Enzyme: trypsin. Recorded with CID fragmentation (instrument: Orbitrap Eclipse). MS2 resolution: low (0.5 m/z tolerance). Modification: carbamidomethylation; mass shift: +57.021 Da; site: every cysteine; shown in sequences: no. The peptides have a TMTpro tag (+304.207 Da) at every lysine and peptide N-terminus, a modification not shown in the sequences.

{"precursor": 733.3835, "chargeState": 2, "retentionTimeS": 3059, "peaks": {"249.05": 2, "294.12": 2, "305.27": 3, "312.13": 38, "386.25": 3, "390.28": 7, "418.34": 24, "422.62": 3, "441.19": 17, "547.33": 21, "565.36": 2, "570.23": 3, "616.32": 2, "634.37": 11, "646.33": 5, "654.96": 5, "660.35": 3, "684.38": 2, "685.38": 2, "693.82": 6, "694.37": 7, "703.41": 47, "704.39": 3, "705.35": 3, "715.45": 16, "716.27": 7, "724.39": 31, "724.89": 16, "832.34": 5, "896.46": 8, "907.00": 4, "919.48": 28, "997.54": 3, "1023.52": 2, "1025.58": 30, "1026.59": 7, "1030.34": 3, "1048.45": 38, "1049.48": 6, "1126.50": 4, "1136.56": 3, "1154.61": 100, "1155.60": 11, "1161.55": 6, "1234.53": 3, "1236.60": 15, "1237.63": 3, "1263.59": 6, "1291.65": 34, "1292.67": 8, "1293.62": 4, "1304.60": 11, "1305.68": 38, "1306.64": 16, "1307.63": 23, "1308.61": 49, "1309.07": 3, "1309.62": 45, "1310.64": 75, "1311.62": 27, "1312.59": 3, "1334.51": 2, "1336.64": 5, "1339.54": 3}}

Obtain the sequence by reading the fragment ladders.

With a charge of 2+, the precursor at m/z 733.3835 amounts to 1464.752 Da as a neutral molecule.

y ladder, starting at 19.018 for water plus a proton, read from the C-terminus:
y2 312.13: +293.11 = a gap that could be H + R
y3 441.19: +129.06 = E
y4 570.23: +129.04 = E
y6 832.34: +262.11 = a gap that could be D + F, or D + M(+15.99), or M + M, or V + Y
y7 919.48: +87.14 = S
y8 1048.45: +128.97 = E
Between the last y ion and the whole peptide (MH+): 417.31 = L/I with the terminal +304.21

Reading from the N-terminal end, the b series starts at a proton (1.007):
b1 418.34: +417.33 = L/I with the terminal +304.21
b2 547.33: +128.99 = E
b3 634.37: +87.04 = S
b5 896.46: +262.09 = a gap that could be D + F, or D + M(+15.99), or M + M, or V + Y
b6 1025.58: +129.12 = E
b7 1154.61: +129.03 = E
b8 1291.65: +137.04 = H
Gap from the last b ion to MH+ - H2O: 156.10 = R

That gives LES<gap 262.09>EEHR; these steps do not settle the rest. L is written for L/I.

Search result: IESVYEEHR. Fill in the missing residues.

Gap 262.09 -> VY (262.132)
Total: 1464.753 Da calculated, 1464.752 Da from the precursor.

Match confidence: 0.99
Assignments: y2-H2O 294.12, y2 312.13, a1 390.28, b1 418.34, y3 441.19, b2 547.33, y4 570.23, b3-H2O 616.32, b3 634.37, b4-H2O 715.45, prec-H2O++ 724.39, y6 832.34, b5 896.46, y7 919.48, a6 997.54, b6 1025.58, b6 isotope 1026.59, y8 1048.45, y8 isotope 1049.48, b7-H2O 1136.56, b7 1154.61, b7 isotope 1155.60, b8 1291.65, b8 isotope 1292.67